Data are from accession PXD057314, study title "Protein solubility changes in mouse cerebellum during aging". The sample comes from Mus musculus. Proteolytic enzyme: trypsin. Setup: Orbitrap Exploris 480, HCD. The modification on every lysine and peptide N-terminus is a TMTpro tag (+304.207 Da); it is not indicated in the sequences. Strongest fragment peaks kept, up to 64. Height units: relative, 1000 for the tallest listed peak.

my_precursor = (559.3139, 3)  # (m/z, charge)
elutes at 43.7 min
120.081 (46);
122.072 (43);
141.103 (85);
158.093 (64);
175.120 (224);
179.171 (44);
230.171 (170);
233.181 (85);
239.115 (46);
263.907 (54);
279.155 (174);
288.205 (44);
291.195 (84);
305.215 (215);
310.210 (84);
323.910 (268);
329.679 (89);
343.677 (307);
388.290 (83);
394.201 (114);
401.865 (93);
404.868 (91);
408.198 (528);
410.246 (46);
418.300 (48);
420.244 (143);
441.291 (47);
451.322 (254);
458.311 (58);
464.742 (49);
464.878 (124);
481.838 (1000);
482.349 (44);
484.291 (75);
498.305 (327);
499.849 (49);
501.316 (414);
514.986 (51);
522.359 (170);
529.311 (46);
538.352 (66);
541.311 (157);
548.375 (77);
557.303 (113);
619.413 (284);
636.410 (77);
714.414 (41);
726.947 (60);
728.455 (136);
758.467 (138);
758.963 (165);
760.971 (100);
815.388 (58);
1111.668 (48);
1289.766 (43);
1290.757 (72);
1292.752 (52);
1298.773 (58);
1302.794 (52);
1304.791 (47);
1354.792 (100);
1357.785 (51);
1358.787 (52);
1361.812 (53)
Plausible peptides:
  DHEELEPAK, probability 99%
Elemental formula: C61[13C]14H120N14[15N]4O24
Mass error: +7.4 ppm
Protein's organism: Mus musculus
Observed mass: 1674.920 Da
What each peak is: 451.322 is y1, 522.359 is y2, 619.413 is y3, 310.210 is y3++, 420.244 is b1, 557.303 is b2, 279.155 is b2++, 343.677 is b3++, 815.388 is b4, 408.198 is b4++, 464.742 is b5++, 529.311 is a2, 305.215 is intact tag